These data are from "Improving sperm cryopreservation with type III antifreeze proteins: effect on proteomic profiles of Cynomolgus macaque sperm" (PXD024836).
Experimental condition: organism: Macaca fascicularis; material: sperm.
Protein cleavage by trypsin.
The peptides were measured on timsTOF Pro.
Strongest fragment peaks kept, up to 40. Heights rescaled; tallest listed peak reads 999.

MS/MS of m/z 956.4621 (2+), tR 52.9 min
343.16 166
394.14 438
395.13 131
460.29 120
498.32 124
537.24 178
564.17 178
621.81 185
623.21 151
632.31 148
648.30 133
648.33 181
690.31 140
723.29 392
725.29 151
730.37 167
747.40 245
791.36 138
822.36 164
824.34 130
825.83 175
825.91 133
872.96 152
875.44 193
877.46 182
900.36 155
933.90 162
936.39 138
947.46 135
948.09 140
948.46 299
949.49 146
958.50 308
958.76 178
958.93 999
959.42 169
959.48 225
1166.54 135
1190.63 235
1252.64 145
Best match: VKEYQVETIVDTLC(cam)TN (85%)
Modifications: carbamidomethylation on C14
Mass error: -10.4 ppm
Matched intensity: 24%
Peaks accounted for: 394.14 y3+, 648.33 b5+, 723.29 y6+, 730.37 b6-NH3+, 747.40 b6+, 822.36 y7+, 947.46 precursor-H2O++, 959.48 b8-H2O+